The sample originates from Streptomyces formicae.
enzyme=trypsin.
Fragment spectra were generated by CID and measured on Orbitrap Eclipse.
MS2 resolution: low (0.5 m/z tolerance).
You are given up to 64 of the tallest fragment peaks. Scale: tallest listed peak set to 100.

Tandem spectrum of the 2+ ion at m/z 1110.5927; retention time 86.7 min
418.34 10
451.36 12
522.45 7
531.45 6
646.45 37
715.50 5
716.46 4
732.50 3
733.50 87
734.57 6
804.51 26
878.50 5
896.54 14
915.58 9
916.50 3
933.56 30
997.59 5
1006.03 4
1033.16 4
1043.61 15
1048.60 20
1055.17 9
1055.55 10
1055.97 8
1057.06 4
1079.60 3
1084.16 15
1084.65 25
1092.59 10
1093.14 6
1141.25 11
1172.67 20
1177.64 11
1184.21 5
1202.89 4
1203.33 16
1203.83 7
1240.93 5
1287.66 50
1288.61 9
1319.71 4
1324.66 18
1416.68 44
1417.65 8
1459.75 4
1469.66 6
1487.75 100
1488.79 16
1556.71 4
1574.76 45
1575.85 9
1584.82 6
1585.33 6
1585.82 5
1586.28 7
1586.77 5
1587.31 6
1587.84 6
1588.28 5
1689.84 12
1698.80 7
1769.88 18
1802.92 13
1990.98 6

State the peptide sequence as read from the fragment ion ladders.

Precursor m/z 1110.5927 at 2+ works out to 2219.171 Da neutral mass.

Start at 19.018 (water plus a proton) and follow the y series from the C-terminus:
y1 451.36: +432.34 = K(+304.21)
y2 522.45: +71.09 = A
y ion 804.51: +282.06 = unidentified residues
y ion 933.56: +129.05 = E
y ion 1048.60: +115.04 = D
y ion 1177.64: +129.04 = E
y ion 1324.66: +147.02 = F
y ion 1487.75: +163.09 = Y
y ion 1574.76: +87.01 = S
y ion 1689.84: +115.08 = D
y ion 1802.92: +113.08 = L/I
MH+ exceeds the last y ion by 417.26, corresponding to L/I with the terminal +304.21

For the b series, read from the N-terminus and start from a proton (1.007):
b1 418.34: +417.33 = L/I with the terminal +304.21
b2 531.45: +113.11 = L/I
b3 646.45: +115.00 = D
b5 896.54: +250.09 = a gap that may be H + L/I, or S + Y (this step gives no order)
b6 1043.61: +147.07 = F
b7 1172.67: +129.06 = E
b8 1287.66: +114.99 = D
b9 1416.68: +129.02 = E
b11 1584.82: +168.14 = a gap that may be A + P (this step gives no order)
b12 1698.80: +113.98 = N
b13 1769.88: +71.08 = A
Difference between MH+ less water and the last b ion: 432.29 = K(+304.21)

Combined: [TMTpro]-LLDSYFEDE<168.14>NAK[TMTpro]. These steps give only the mass of each gap. Mass does not tell L from I, so L stands for either.

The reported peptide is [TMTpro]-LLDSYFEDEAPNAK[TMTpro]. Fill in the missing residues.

AP accounts for the 168.14 gap (calc. 168.090).
Calculated mass 2219.161 Da; observed 2219.171 Da.

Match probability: 99%
Fragment ions:
b_1 418.34
y_1 451.36
y_2 522.45
b_2 531.45
b_3 646.45
y_4 or b_4 733.50
y_5 804.51
b_5-H2O 878.50
b_5 896.54
y_6-H2O 915.58
y_6 933.56
b_6 1043.61
y_7 1048.60
b_7 1172.67
y_8 1177.64
b_8 1287.66
b_8 isotope 1288.61
y_9 1324.66
b_9 1416.68
b_9 isotope 1417.65
a_10 1459.75
y_10 1487.75
y_10 isotope 1488.79
y_11 1574.76
y_11 isotope 1575.85
b_11 1584.82
y_12 1689.84
b_12 1698.80
b_13 1769.88
y_13 1802.92